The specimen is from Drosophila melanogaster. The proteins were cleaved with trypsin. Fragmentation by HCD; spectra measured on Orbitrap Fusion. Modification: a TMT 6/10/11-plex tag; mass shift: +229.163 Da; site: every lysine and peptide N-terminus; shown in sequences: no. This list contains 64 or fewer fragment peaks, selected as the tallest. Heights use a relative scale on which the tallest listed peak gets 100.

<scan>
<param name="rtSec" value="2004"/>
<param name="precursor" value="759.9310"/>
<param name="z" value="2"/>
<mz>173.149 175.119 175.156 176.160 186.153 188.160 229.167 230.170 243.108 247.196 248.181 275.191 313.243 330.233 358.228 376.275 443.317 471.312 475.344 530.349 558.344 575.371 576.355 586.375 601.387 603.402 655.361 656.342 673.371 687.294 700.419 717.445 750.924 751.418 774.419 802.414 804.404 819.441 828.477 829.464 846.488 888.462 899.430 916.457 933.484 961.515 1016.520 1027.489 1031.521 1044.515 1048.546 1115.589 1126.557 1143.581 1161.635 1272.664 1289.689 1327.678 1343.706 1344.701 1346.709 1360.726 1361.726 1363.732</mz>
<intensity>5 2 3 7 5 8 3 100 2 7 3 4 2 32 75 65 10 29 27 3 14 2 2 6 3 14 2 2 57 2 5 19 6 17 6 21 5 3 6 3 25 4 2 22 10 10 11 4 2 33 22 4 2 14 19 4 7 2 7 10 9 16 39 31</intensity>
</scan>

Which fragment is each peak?
m/z 230.170: cleaved tag
m/z 243.108: int(NQ)
m/z 330.233: a1
m/z 358.228: b1
m/z 376.275: y1
m/z 443.317: a2
m/z 471.312: b2
m/z 475.344: y2
m/z 530.349: a3
m/z 558.344: b3
m/z 586.375: y3-NH3
m/z 603.402: y3
m/z 655.361: b4-H2O
m/z 656.342: b4-NH3
m/z 673.371: b4
m/z 700.419: y4-NH3
m/z 717.445: y4
m/z 750.924: precursor-H2O²⁺
m/z 751.418: precursor-NH3²⁺
m/z 774.419: a5
m/z 802.414: b5
m/z 828.477: y5-H2O
m/z 829.464: y5-NH3
m/z 846.488: y5
m/z 888.462: a6
m/z 899.430: b6-NH3
m/z 916.457: b6
m/z 961.515: y6
m/z 1016.520: a7
m/z 1027.489: b7-NH3
m/z 1031.521: y7-NH3
m/z 1044.515: b7
m/z 1048.546: y7
m/z 1115.589: a8
m/z 1126.557: b8-NH3
m/z 1143.581: b8
m/z 1161.635: y8

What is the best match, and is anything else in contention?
{"QLSDENQVK": 0.99}

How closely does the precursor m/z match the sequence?
The m/z should be 759.9300 in theory, so the error is +1.3 ppm.

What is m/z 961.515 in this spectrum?
The m/z 961.515 peak is y6, meaning the last 6 residues (DENQVK), charge 1+.